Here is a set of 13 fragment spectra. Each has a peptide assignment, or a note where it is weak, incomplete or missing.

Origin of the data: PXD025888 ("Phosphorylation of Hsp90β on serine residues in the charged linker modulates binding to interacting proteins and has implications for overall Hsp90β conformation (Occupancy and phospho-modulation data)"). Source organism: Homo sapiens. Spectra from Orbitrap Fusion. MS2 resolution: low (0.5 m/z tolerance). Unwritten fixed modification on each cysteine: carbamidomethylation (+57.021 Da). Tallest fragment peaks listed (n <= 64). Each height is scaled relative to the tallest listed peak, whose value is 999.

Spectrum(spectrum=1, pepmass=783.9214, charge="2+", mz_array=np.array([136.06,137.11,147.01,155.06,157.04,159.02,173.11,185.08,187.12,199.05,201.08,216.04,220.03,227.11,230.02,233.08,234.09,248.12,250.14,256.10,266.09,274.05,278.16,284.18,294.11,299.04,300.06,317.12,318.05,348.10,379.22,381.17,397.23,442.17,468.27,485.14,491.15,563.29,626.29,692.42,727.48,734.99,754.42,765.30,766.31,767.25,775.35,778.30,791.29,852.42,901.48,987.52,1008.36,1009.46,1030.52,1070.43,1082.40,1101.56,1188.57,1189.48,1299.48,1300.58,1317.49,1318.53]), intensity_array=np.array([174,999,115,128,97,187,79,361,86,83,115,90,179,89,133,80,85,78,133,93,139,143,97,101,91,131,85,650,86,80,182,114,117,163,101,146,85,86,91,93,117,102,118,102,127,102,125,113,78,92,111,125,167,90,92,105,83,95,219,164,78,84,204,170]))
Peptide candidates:
1. LK[Label:13C(6)15N(2)]ESAEFQTQLEK[Label:13C(6)15N(2)], probability 0.99
Calculated monoisotopic mass: 1565.8272 Da | Precursor error: +0.7 ppm | Neutral mass: 1565.828 Da
Annotation:
m/z 137.11: y_1-H2O
m/z 155.06: y_1
m/z 233.08: b_2-NH3
m/z 250.14: b_2
m/z 266.09: y_2-H2O
m/z 284.18: y_2
m/z 379.22: b_3
m/z 397.23: y_3
m/z 626.29: y_5
m/z 727.48: y_12++
m/z 754.42: y_6
m/z 901.48: y_7
m/z 1030.52: y_8
m/z 1101.56: y_9
m/z 1188.57: y_10
m/z 1189.48: y_10 M+1
m/z 1299.48: y_11-H2O
m/z 1300.58: y_11-NH3
m/z 1317.49: y_11
m/z 1318.53: y_11 M+1

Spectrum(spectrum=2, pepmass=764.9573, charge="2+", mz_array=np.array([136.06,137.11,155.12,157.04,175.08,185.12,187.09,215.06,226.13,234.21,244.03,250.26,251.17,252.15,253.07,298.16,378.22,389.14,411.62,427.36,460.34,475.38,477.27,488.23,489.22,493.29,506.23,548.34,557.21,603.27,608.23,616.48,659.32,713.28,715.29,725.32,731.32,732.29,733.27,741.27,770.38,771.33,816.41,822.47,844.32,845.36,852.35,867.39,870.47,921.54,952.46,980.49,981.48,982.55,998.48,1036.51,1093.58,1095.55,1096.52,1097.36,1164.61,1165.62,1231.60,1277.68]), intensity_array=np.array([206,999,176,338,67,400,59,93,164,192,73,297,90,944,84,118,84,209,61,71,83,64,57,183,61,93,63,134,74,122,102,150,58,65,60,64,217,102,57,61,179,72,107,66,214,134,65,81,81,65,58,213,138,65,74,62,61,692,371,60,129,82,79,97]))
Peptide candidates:
1. AIIK[Label:13C(6)15N(2)]PQYVDQIPK[Label:13C(6)15N(2)], probability 0.99
Calculated monoisotopic mass: 1527.8996 Da | Precursor error: +0.3 ppm | Neutral mass: 1527.900 Da
Annotation:
m/z 136.06: imm(Y)
m/z 137.11: y_1-H2O
m/z 155.12: y_1
m/z 157.04: a_2
m/z 185.12: b_2
m/z 234.21: y_2-H2O
m/z 252.15: y_2
m/z 298.16: b_3
m/z 475.38: y_4-H2O
m/z 493.29: y_4
m/z 548.34: y_9++
m/z 608.23: y_5
m/z 616.48: y_10++
m/z 659.32: b_6
m/z 822.47: b_7
m/z 852.35: y_7-H2O
m/z 870.47: y_7
m/z 921.54: b_8
m/z 980.49: y_8-H2O
m/z 998.48: y_8
m/z 1036.51: b_9
m/z 1095.55: y_9
m/z 1096.52: y_9 M+1
m/z 1164.61: b_10
m/z 1165.62: b_10 M+1
m/z 1231.60: y_10
m/z 1277.68: b_11

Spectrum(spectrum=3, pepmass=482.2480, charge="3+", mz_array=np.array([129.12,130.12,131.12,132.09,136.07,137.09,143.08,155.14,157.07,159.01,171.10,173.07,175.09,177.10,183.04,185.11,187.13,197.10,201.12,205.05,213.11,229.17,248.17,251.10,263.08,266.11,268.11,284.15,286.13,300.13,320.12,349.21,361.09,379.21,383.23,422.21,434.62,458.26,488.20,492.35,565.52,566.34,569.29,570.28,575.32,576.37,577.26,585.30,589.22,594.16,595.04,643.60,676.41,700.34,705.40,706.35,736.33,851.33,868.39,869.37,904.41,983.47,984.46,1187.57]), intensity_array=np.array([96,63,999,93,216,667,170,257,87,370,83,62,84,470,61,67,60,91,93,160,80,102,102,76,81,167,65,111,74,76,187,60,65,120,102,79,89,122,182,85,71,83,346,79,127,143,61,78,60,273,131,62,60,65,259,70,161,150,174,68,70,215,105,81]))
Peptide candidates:
1. SAVGFDYK[Label:13C(6)15N(2)]GEVEK[Label:13C(6)15N(2)], probability 0.99
Calculated monoisotopic mass: 1443.7217 Da | Precursor error: +0.4 ppm | Neutral mass: 1443.722 Da
Annotation:
m/z 131.12: a_2
m/z 136.07: imm(Y)
m/z 137.09: y_1-H2O
m/z 155.14: y_1
m/z 159.01: b_2
m/z 266.11: y_2-H2O
m/z 284.15: y_2
m/z 383.23: y_3
m/z 434.62: y_7++
m/z 458.26: b_9-H2O++
m/z 492.35: y_8++
m/z 569.29: y_5
m/z 570.28: y_5 M+1
m/z 577.26: b_6
m/z 585.30: y_10-H2O++
m/z 594.16: y_10++
m/z 705.40: y_6
m/z 706.35: y_6 M+1
m/z 868.39: y_7
m/z 869.37: y_7 M+1
m/z 983.47: y_8
m/z 984.46: y_8 M+1
m/z 1187.57: y_10

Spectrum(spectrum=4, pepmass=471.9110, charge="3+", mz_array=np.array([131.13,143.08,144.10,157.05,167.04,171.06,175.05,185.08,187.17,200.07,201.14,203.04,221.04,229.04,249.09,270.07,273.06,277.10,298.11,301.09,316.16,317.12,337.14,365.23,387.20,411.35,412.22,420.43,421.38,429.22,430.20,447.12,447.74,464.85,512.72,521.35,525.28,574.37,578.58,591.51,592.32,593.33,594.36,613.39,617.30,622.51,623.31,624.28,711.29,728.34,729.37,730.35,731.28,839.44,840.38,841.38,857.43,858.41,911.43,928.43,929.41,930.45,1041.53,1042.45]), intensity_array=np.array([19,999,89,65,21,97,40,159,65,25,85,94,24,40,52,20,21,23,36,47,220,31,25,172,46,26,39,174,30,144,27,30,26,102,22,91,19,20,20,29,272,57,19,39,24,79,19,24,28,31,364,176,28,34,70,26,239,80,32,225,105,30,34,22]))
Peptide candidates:
1. GISDLAQHYLMR[Label:13C(6)15N(4)], probability 0.99
Calculated monoisotopic mass: 1412.7110 Da | Precursor error: +0.1 ppm | Neutral mass: 1412.711 Da
Annotation:
m/z 143.08: a_2
m/z 171.06: b_2
m/z 185.08: y_1
m/z 298.11: y_2-H2O
m/z 316.16: y_2
m/z 365.23: y_5++
m/z 429.22: y_3
m/z 430.20: y_3 M+1
m/z 464.85: y_7++
m/z 521.35: y_8++
m/z 574.37: y_4-H2O
m/z 592.32: y_4
m/z 593.33: y_4 M+1
m/z 622.51: y_10++
m/z 729.37: y_5
m/z 730.35: y_5 M+1
m/z 840.38: y_6-NH3
m/z 841.38: y_6-NH3 M+1
m/z 857.43: y_6
m/z 858.41: y_6 M+1
m/z 911.43: y_7-NH3
m/z 928.43: y_7
m/z 929.41: y_7 M+1
m/z 1041.53: y_8
m/z 1042.45: y_8 M+1

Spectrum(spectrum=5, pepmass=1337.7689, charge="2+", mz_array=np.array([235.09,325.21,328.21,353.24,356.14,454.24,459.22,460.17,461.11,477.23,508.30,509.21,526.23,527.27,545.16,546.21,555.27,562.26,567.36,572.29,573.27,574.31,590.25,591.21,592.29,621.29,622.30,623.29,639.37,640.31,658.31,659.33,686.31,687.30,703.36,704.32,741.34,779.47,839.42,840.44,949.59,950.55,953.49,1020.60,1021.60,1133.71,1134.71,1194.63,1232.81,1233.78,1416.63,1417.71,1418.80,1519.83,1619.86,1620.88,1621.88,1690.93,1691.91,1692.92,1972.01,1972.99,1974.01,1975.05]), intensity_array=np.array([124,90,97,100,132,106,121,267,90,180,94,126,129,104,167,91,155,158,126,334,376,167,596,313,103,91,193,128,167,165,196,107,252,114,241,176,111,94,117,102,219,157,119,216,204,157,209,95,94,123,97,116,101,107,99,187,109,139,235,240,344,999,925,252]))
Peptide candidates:
1. SM[Oxidation]AGNIIPAIATTNAVIAGLIVLEGLK[Label:13C(6)15N(2)], probability 0.99
Calculated monoisotopic mass: 2673.5230 Da | Precursor error: +0.1 ppm | Neutral mass: 2673.523 Da
Annotation:
m/z 235.09: b_2
m/z 325.21: y_3
m/z 454.24: y_4
m/z 459.22: b_5-H2O
m/z 460.17: b_5-NH3
m/z 461.11: b_5-NH3 M+1
m/z 477.23: b_5
m/z 562.26: a_6
m/z 567.36: y_5
m/z 572.29: b_6-H2O
m/z 573.27: b_6-NH3
m/z 574.31: b_6-NH3 M+1
m/z 590.25: b_6
m/z 686.31: b_7-NH3
m/z 687.30: b_7-NH3 M+1
m/z 703.36: b_7
m/z 779.47: y_7
m/z 949.59: y_9
m/z 950.55: y_9 M+1
m/z 1020.60: y_10
m/z 1133.71: y_11
m/z 1232.81: y_12
m/z 1619.86: y_16
m/z 1690.93: y_17
m/z 1972.01: y_20

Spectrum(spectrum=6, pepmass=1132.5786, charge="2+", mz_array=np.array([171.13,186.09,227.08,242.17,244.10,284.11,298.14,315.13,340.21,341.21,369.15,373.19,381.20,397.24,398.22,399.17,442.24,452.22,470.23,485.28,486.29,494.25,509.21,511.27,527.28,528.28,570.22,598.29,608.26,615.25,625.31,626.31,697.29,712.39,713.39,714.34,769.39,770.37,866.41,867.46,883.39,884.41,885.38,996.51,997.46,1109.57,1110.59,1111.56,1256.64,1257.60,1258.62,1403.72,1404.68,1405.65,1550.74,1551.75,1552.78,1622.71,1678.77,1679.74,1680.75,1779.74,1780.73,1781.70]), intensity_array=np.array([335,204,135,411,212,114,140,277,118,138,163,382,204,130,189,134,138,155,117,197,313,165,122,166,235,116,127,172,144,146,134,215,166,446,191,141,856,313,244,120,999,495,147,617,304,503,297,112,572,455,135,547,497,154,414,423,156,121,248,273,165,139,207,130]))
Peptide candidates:
1. AVANETGAFFFLINGPEIMSK[Label:13C(6)15N(2)], probability 0.99
Calculated monoisotopic mass: 2263.1438 Da | Precursor error: -0.5 ppm | Neutral mass: 2263.143 Da
Annotation:
m/z 171.13: b_2
m/z 242.17: y_2 or b_3
m/z 373.19: y_3
m/z 485.28: b_5
m/z 486.29: y_4
m/z 598.29: y_5-NH3
m/z 615.25: y_5 or a_7
m/z 625.31: b_7-H2O
m/z 626.31: b_7-NH3
m/z 697.29: b_8-NH3
m/z 712.39: y_6
m/z 713.39: y_6 M+1
m/z 714.34: b_8
m/z 769.39: y_7
m/z 770.37: y_7 M+1
m/z 866.41: y_8-NH3
m/z 867.46: y_8-NH3 M+1
m/z 883.39: y_8
m/z 884.41: y_8 M+1
m/z 996.51: y_9
m/z 997.46: y_9 M+1
m/z 1109.57: y_10
m/z 1110.59: y_10 M+1
m/z 1256.64: y_11
m/z 1257.60: y_11 M+1
m/z 1403.72: y_12
m/z 1404.68: y_12 M+1
m/z 1550.74: y_13
m/z 1551.75: y_13 M+1
m/z 1552.78: b_15
m/z 1678.77: y_15
m/z 1679.74: y_15 M+1

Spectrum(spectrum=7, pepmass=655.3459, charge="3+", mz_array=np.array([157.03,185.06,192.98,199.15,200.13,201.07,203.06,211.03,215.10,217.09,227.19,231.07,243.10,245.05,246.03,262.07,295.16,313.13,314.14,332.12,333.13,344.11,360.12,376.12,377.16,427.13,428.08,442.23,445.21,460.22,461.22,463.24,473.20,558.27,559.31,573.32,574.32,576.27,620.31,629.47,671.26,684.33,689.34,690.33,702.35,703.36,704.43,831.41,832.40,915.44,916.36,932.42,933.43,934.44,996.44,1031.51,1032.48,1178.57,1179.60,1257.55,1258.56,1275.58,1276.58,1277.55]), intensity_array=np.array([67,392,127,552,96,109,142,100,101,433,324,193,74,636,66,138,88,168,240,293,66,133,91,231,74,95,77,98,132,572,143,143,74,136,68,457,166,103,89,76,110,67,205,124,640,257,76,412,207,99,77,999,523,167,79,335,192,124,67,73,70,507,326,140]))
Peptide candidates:
1. LLSPFMPFVTEELFQR[Label:13C(6)15N(4)], probability 0.99
Calculated monoisotopic mass: 1963.0153 Da | Precursor error: +0.3 ppm | Neutral mass: 1963.016 Da
Annotation:
m/z 157.03: y_2++
m/z 185.06: y_1
m/z 199.15: a_2
m/z 227.19: b_2
m/z 295.16: y_2-H2O
m/z 313.13: y_2
m/z 314.14: b_3
m/z 442.23: y_3-H2O
m/z 460.22: y_3
m/z 461.22: y_3 M+1
m/z 558.27: b_5
m/z 559.31: b_5 M+1
m/z 573.32: y_4
m/z 574.32: y_4 M+1
m/z 629.47: y_10-H2O++
m/z 671.26: b_6-H2O
m/z 684.33: y_5-H2O
m/z 689.34: b_6
m/z 702.35: y_5
m/z 703.36: y_5 M+1
m/z 831.41: y_6
m/z 832.40: y_6 M+1
m/z 915.44: y_7-NH3 or b_8-H2O
m/z 932.42: y_7
m/z 1031.51: y_8
m/z 1178.57: y_9
m/z 1179.60: y_9 M+1
m/z 1257.55: y_10-H2O
m/z 1275.58: y_10
m/z 1276.58: y_10 M+1

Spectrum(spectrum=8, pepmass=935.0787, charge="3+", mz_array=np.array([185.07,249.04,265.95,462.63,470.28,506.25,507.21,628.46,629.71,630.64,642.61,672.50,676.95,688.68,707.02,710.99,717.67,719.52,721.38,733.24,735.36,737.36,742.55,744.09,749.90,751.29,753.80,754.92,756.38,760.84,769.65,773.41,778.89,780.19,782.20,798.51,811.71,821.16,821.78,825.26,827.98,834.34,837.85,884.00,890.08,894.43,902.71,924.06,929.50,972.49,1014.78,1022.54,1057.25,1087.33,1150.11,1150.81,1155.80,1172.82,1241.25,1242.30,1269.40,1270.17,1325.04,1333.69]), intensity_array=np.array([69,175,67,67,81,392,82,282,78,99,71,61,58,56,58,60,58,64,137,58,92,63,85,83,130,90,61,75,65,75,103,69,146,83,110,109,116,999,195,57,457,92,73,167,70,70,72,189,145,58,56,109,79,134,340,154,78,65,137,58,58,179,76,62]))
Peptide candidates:
1. HQGHGIEEDEDVSDGHHHR[Label:13C(6)15N(4)]DPSHR[Label:13C(6)15N(4)], probability 0.99
Calculated monoisotopic mass: 2802.2106 Da | Precursor error: +1.3 ppm | Neutral mass: 2802.214 Da
Annotation:
m/z 185.07: y_1
m/z 249.04: b_2-NH3
m/z 265.95: b_2
m/z 462.63: y_7++
m/z 506.25: y_4
m/z 507.21: y_4 M+1
m/z 628.46: y_10++
m/z 778.89: y_13++
m/z 782.20: y_20+++
m/z 827.98: y_21+++ or b_22+++
m/z 929.50: p-H2O+++
m/z 1087.33: y_18++
m/z 1172.82: y_20++
m/z 1241.25: y_21++
m/z 1269.40: y_22++
m/z 1333.69: y_23++

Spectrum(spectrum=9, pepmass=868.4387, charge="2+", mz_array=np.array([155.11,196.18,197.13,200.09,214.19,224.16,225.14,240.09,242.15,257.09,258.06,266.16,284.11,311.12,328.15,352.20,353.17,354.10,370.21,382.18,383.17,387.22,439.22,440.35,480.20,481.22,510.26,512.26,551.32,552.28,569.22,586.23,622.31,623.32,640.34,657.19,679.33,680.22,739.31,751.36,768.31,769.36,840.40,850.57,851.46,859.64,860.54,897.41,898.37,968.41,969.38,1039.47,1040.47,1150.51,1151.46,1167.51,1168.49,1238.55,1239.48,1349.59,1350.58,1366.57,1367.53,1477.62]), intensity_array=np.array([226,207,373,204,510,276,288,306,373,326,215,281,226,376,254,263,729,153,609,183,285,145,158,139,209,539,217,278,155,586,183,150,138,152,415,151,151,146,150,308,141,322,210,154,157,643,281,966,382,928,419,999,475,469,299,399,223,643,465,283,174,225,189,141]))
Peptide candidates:
1. QLQQAQAAGAEQEVEK[Label:13C(6)15N(2)], probability 0.99
Calculated monoisotopic mass: 1734.8628 Da | Precursor error: +0.0 ppm | Neutral mass: 1734.863 Da
Annotation:
m/z 155.11: y_1
m/z 214.19: a_2
m/z 224.16: b_2-H2O
m/z 225.14: b_2-NH3
m/z 242.15: b_2
m/z 266.16: y_2-H2O
m/z 284.11: y_2
m/z 352.20: b_3-H2O
m/z 353.17: b_3-NH3
m/z 354.10: b_3-NH3 M+1
m/z 370.21: b_3
m/z 383.17: y_3
m/z 480.20: b_4-H2O
m/z 481.22: b_4-NH3
m/z 512.26: y_4
m/z 551.32: b_5-H2O
m/z 552.28: b_5-NH3
m/z 569.22: b_5
m/z 622.31: y_5-H2O
m/z 623.32: y_5-NH3
m/z 640.34: y_5
m/z 679.33: b_6-H2O
m/z 751.36: b_7-NH3 or y_6-H2O
m/z 768.31: b_7
m/z 769.36: y_6
m/z 840.40: y_7
m/z 859.64: p-H2O++
m/z 897.41: y_8
m/z 898.37: y_8 M+1
m/z 968.41: y_9
m/z 969.38: y_9 M+1
m/z 1039.47: y_10
m/z 1040.47: y_10 M+1
m/z 1167.51: y_11
m/z 1168.49: y_11 M+1
m/z 1238.55: y_12
m/z 1239.48: y_12 M+1
m/z 1349.59: y_13-NH3
m/z 1350.58: y_13-NH3 M+1
m/z 1366.57: y_13
m/z 1367.53: y_13 M+1
m/z 1477.62: y_14-NH3

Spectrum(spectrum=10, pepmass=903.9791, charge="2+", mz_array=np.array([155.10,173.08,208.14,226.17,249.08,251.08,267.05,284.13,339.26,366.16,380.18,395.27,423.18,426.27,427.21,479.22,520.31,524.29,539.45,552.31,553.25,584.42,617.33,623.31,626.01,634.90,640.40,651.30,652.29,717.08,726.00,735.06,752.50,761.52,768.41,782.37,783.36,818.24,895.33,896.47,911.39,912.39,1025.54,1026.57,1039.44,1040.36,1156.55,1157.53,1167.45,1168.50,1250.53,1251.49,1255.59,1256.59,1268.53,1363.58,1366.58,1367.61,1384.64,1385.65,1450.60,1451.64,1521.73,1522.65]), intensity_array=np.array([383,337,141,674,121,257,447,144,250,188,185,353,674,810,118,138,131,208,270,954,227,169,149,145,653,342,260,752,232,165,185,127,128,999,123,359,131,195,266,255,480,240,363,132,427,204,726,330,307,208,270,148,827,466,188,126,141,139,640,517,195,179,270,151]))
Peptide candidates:
1. TAIHEVMEQQTISIAK[Label:13C(6)15N(2)], probability 0.99
Calculated monoisotopic mass: 1805.9437 Da | Precursor error: -0.0 ppm | Neutral mass: 1805.944 Da
Annotation:
m/z 155.10: y_1
m/z 173.08: b_2
m/z 208.14: y_2-H2O
m/z 226.17: y_2
m/z 339.26: y_3
m/z 423.18: b_4
m/z 426.27: y_4
m/z 427.21: y_4 M+1
m/z 520.31: b_9++
m/z 524.29: a_5
m/z 539.45: y_5
m/z 552.31: b_5
m/z 553.25: b_5 M+1
m/z 584.42: b_10++
m/z 623.31: a_6 or y_6-NH3
m/z 634.90: b_11++
m/z 640.40: y_6
m/z 651.30: b_6
m/z 652.29: b_6 M+1
m/z 735.06: b_13++
m/z 752.50: y_13-H2O++
m/z 761.52: y_13++
m/z 768.41: y_7
m/z 782.37: b_7
m/z 783.36: b_7 M+1
m/z 896.47: y_8
m/z 911.39: b_8
m/z 912.39: b_8 M+1
m/z 1025.54: y_9
m/z 1026.57: y_9 M+1
m/z 1039.44: b_9
m/z 1040.36: b_9 M+1
m/z 1156.55: y_10
m/z 1157.53: y_10 M+1
m/z 1167.45: b_10
m/z 1168.50: b_10 M+1
m/z 1250.53: b_11-H2O
m/z 1255.59: y_11
m/z 1256.59: y_11 M+1
m/z 1268.53: b_11
m/z 1363.58: b_12-H2O
m/z 1366.58: y_12-H2O
m/z 1384.64: y_12
m/z 1385.65: y_12 M+1
m/z 1450.60: b_13-H2O
m/z 1521.73: y_13
m/z 1522.65: y_13 M+1

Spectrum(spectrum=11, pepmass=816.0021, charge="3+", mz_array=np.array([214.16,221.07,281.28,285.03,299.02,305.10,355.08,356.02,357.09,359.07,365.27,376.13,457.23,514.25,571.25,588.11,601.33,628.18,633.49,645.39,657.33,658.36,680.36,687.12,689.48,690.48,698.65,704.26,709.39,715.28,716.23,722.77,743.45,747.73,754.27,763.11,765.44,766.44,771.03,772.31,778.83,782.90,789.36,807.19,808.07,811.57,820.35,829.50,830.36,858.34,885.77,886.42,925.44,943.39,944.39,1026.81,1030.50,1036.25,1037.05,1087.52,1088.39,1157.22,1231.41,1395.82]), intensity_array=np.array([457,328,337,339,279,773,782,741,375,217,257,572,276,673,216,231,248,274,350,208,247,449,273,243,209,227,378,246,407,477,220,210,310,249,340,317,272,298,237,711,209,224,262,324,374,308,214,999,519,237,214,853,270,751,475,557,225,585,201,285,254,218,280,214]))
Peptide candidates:
1. SCGAPDGSGPGTGGGGSGSGGGGGGSGGGSAR[Label:13C(6)15N(4)], probability 0.99
Calculated monoisotopic mass: 2444.9835 Da | Precursor error: +0.4 ppm | Neutral mass: 2444.984 Da
Annotation:
m/z 305.10: b_3
m/z 376.13: b_4
m/z 457.23: y_5
m/z 514.25: y_6
m/z 588.11: y_16++ or b_6
m/z 601.33: y_7
m/z 658.36: y_8
m/z 680.36: b_17++
m/z 704.26: a_8
m/z 715.28: y_9
m/z 716.23: y_9 M+1
m/z 743.45: b_19-H2O++ or y_21-H2O++
m/z 772.31: y_10
m/z 789.36: b_9
m/z 820.35: y_23-H2O++
m/z 829.50: y_23++ or y_11
m/z 858.34: a_10 or y_24++
m/z 885.77: b_24-H2O++
m/z 886.42: y_12
m/z 925.44: y_13-H2O or b_11-H2O
m/z 943.39: y_13 or b_11
m/z 1030.50: y_14
m/z 1036.25: y_28++
m/z 1087.52: y_15
m/z 1231.41: y_17

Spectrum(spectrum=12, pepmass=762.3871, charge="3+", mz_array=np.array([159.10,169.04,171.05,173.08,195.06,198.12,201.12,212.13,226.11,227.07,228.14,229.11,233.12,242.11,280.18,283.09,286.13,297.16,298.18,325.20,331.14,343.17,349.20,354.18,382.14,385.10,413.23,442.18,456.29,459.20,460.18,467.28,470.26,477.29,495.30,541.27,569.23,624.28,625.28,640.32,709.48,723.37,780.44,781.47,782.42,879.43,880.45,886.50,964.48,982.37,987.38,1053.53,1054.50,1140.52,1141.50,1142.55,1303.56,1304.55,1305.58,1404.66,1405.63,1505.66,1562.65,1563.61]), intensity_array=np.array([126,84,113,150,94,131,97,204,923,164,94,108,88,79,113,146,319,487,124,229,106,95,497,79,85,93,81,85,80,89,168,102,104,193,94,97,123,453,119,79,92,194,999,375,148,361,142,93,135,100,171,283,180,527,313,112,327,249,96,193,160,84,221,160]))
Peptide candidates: unassigned
Neutral mass: 2284.139 Da

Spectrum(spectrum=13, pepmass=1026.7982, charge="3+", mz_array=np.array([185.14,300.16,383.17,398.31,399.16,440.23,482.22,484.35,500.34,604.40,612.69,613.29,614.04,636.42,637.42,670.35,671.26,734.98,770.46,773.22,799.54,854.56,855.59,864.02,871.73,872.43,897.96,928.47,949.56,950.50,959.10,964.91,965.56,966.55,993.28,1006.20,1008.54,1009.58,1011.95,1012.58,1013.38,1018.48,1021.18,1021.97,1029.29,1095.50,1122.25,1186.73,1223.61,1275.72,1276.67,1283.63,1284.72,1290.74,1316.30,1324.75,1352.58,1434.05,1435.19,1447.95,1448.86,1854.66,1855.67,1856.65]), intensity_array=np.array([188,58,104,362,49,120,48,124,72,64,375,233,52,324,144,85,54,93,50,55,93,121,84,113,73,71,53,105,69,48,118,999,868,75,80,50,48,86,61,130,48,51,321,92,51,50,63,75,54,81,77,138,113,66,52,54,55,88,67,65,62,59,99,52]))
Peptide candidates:
1. ADLLQR[Label:13C(6)15N(4)]EEEEEEEEDQEGDR[Label:13C(6)15N(4)]ETTIR[Label:13C(6)15N(4)], probability 0.99
Calculated monoisotopic mass: 3077.3687 Da | Precursor error: +1.3 ppm | Neutral mass: 3077.373 Da
Annotation:
m/z 185.14: y_1
m/z 300.16: b_3
m/z 398.31: y_6++
m/z 482.22: y_4-H2O
m/z 484.35: y_8++ or y_12-H2O+++
m/z 500.34: y_4
m/z 612.69: b_10++ or y_10++
m/z 670.35: y_11++
m/z 734.98: y_12++
m/z 799.54: y_13++
m/z 864.02: y_14++
m/z 949.56: y_8-H2O
m/z 964.91: y_23+++
m/z 965.56: b_8
m/z 966.55: b_8 M+1
m/z 993.28: y_16++
m/z 1021.18: p-H2O+++
m/z 1122.25: y_18++
m/z 1186.73: y_19++
m/z 1223.61: b_10
m/z 1352.58: b_11
m/z 1447.95: b_24++
m/z 1854.66: b_15
m/z 1855.67: y_15
m/z 1856.65: y_15 M+1